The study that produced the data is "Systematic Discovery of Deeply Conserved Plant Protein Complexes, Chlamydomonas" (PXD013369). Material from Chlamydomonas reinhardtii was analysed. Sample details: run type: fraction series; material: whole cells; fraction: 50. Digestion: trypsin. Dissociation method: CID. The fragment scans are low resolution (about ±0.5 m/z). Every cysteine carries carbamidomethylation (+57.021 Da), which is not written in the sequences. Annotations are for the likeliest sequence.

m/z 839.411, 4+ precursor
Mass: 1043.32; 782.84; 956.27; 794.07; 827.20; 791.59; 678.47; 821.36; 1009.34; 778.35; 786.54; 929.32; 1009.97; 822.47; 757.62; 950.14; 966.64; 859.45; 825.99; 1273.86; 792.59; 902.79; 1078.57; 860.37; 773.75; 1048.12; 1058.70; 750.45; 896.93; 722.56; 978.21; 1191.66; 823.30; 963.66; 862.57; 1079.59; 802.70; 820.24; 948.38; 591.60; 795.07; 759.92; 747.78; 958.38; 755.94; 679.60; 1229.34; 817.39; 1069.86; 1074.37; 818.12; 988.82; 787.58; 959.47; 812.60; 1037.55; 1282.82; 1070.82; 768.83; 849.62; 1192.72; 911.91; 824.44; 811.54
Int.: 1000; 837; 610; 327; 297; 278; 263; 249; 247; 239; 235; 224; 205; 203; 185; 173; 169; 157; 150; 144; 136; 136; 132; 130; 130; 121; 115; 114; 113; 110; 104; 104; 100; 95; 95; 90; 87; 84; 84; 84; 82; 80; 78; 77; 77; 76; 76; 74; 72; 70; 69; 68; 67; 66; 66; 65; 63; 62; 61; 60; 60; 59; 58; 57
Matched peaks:
1043.32,y27+++
956.27,y25+++
794.07,y21+++
791.59,y7
678.47,y6
778.35,b6
859.45,b7-H2O
1273.86,b22-H2O++
792.59,y7 isotope
902.79,y24+++
1078.57,y10
1191.66,y11
963.66,y9
862.57,y8
1079.59,y10 isotope
958.38,b8-H2O
679.60,y6 isotope
1069.86,y19++
1282.82,b22++
1192.72,y11 isotope
Putative IDs:
1) EVTCCQVVIQHIEDAHMLLDTAISEAMLK, confident
Modified residues: only the fixed ones
Chemical formula: C142H236N38O47S4
Calculated mass: 3353.6128 Da
Bonds covered: 12 of 28
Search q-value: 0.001
From protein: pyruvate decarboxylase (CHLRE_03g165700v5, A0A2K3DWR0)
Taxon: Chlamydomonas reinhardtii
Observed mass: 3353.615 Da